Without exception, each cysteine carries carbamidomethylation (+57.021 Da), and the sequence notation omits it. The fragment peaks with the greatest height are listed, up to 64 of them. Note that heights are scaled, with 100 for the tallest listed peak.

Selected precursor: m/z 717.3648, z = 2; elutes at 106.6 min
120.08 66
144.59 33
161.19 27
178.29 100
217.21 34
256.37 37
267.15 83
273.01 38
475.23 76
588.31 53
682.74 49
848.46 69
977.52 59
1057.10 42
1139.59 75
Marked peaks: 475.23 is y4 | 588.31 is y5 +L | 848.46 is y7 +FL | 1139.59 is y9 +YQ | 267.15 is a2 | 120.08 is Imm-F
Sequence: FFYQFLLGNER, high
Modifications: none; Theoretical neutral mass: 1432.7139 Da; Share of listed intensity explained: 50%; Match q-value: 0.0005; From protein: Vacuolar protein sorting-associated protein 52 homolog (VPS52, Q8N1B4); Position in protein: 268-278

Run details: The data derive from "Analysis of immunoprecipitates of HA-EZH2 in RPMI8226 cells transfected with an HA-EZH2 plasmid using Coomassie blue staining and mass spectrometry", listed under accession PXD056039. Material from Homo sapiens was analysed. The sample: strain: RPMI8226; material: myeloma cell line immunoprecipitate; genotype: transfected with HA-EZH2 plasmid; treatment: anti-HA immunoprecipitation (bait HA-EZH2); extract: anti-HA immunoprecipitate, SDS-PAGE gel band, trypsin digest. Digestion was done with trypsin. Fragmentation was carried out by HCD, with LTQ Orbitrap as the instrument.